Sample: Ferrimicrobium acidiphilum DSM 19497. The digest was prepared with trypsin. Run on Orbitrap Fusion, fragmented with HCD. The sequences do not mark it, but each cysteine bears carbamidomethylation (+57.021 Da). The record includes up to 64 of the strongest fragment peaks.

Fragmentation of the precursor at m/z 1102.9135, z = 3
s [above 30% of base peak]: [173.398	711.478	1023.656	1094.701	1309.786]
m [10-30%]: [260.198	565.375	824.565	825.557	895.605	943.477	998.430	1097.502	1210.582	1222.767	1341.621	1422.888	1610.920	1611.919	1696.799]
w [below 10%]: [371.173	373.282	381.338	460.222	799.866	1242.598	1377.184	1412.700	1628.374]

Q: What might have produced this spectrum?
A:
* AM(ox)TTFSSQQVLMQAGVGMLSQAQALPQLILK	99%

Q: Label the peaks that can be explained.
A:
| m/z | ion |
|---|---|
| 260.198 | y2 |
| 373.282 | y3 |
| 460.222 | int(MLSQ) |
| 565.375 | int(PQLIL) |
| 711.478 | y6 |
| 824.565 | y7 |
| 895.605 | y8 |
| 998.430 | b9 |
| 1023.656 | y9 |
| 1094.701 | y10 |
| 1097.502 | b10 |
| 1210.582 | b11 |
| 1222.767 | y11 |
| 1309.786 | y12 |
| 1341.621 | b12 |
| 1422.888 | y13 |
| 1610.920 | y15 |
| 1611.919 | y15 isotope |
| 1696.799 | b16 |

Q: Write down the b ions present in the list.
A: b9, b10, b11, b12 and b16.

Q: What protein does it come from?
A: Flagellin (hag, A0A0D8FYD3), residues 244 to 274.